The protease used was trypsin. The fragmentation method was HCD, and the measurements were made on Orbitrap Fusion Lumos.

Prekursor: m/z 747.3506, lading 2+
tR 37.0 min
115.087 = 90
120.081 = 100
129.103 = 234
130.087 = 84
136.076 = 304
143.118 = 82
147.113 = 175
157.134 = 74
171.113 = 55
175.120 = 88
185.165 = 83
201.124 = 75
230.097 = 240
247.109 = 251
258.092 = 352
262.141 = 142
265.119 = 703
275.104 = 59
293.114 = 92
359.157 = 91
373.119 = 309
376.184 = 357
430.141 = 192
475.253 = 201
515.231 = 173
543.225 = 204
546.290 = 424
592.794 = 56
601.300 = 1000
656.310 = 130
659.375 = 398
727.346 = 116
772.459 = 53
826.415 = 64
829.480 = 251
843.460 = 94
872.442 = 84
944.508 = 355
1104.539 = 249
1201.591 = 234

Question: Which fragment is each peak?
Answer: {"y1 +K": 147.113, "y2 +D": 262.141, "y3 +N": 376.184, "y4 +V": 475.253, "y5 +A": 546.290, "y6 +I": 659.375, "y7 +I": 772.459, "y8 +G": 829.480, "y9 +D": 944.508, "y10 +C[+57.0215]": 1104.539, "y11 +P": 1201.591, "y11^2": 601.300, "b2 +EY": 293.114, "y1-H2O": 129.103, "y1-NH3": 130.087, "y3-NH3": 359.157, "b2-H2O": 275.104, "a2": 265.119, "GI-CO internal": 143.118, "GI internal": 171.113, "PC[+57.0215]-CO internal": 230.097, "PC[+57.0215] internal": 258.092, "PC[+57.0215]D internal": 373.119, "PC[+57.0215]DG internal": 430.141, "PC[+57.0215]DGI internal": 543.225, "PC[+57.0215]DGII internal": 656.310, "imm Y": 136.076}

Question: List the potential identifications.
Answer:
#1 EYPC[+57.0215]DGIIAVNDK	high

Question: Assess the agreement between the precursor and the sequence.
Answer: Calc. m/z 747.3507, error -0.1 ppm.

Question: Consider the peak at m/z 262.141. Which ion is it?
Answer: At m/z 262.141: y2, corresponding to the last 2 residues (DK), charge 1+.

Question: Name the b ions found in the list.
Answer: b2.

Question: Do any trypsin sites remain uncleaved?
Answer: None present.